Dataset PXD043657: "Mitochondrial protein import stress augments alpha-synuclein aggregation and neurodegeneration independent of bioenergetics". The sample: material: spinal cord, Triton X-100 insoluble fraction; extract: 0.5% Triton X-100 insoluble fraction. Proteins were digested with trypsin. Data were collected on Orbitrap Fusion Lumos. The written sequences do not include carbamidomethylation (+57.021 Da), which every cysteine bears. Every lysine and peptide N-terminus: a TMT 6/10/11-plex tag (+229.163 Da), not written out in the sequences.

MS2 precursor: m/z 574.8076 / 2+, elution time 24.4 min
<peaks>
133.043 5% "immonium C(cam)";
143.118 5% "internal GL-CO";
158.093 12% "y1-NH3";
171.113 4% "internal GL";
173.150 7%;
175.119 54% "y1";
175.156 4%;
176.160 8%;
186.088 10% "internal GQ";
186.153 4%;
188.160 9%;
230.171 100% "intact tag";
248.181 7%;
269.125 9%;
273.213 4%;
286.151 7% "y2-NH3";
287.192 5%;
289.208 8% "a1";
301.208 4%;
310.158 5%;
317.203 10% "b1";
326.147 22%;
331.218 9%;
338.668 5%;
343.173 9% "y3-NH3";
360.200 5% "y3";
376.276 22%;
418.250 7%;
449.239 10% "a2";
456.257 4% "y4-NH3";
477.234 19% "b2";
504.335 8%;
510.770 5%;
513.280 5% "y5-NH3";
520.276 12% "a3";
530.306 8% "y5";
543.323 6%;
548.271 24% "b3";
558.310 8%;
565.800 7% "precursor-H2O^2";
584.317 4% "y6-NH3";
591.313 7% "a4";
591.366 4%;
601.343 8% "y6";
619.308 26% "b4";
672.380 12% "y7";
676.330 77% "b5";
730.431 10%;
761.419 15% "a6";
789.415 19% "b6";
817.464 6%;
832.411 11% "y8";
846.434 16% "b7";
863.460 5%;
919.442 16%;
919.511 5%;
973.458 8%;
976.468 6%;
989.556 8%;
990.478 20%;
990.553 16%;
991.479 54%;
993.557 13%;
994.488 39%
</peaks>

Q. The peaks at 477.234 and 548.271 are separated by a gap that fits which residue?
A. They sit 71.037 apart, and that matches alanine (A) (residue mass 71.037).

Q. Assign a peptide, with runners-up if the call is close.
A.
  SCAAGLGQR (confidence 99%)

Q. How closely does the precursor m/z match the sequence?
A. Theory gives m/z 574.8058; the error is then +3.1 ppm.